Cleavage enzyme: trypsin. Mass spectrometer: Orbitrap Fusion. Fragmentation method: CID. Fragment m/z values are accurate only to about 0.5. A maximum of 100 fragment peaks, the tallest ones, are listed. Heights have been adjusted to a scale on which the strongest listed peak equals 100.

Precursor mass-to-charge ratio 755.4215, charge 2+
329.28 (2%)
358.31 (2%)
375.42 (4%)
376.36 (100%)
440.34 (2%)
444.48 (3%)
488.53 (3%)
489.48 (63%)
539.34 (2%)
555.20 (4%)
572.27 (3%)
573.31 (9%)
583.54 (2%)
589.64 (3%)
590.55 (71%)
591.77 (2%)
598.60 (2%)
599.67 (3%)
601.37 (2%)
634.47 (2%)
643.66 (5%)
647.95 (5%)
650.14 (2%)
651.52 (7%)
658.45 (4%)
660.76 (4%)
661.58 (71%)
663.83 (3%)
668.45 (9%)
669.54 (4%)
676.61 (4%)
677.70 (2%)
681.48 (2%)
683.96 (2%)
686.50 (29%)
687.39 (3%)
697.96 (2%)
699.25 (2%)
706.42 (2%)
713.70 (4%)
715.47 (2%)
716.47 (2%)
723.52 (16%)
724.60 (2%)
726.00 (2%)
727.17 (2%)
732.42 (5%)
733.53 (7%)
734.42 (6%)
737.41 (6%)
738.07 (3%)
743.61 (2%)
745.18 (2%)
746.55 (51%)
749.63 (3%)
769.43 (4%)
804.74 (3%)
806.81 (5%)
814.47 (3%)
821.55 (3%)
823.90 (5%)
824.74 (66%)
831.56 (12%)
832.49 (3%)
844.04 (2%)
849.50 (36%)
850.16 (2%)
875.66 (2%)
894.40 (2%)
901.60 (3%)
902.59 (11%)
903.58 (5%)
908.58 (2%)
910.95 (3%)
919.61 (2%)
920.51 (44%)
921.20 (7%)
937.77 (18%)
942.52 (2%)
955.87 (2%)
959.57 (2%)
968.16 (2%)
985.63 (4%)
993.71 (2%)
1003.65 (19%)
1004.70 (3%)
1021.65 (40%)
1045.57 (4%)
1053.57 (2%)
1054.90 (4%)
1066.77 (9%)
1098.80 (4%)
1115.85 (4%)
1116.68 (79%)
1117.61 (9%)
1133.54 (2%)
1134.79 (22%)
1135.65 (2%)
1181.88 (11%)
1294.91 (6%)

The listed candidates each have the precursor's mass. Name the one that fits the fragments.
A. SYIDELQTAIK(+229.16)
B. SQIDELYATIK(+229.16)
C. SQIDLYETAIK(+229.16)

SQIDELYATIK(+229.16), candidate B. Matched b and y ions: 7 for A, 18 for B and 13 for C.

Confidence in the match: very strong
What each peak is: 329.28 -> b3+, 376.36 -> y1+, 444.48 -> b4+, 489.48 -> y2+, 573.31 -> b5+, 590.55 -> y3+, 643.66 -> y4-H2O+, 658.45 -> a6+, 661.58 -> y4+, 668.45 -> b6-H2O+, 686.50 -> b6+, 687.39 -> b6+ 13C, 746.55 -> prec-H2O++, 821.55 -> a7+, 824.74 -> y5+, 831.56 -> b7-H2O+, 849.50 -> b7+, 902.59 -> b8-H2O+, 920.51 -> b8+, 937.77 -> y6+, 1003.65 -> b9-H2O+, 1021.65 -> b9+, 1066.77 -> y7+, 1116.68 -> b10-H2O+, 1117.61 -> b10-H2O+ 13C, 1134.79 -> b10+, 1135.65 -> b10+ 13C, 1181.88 -> y8+, 1294.91 -> y9+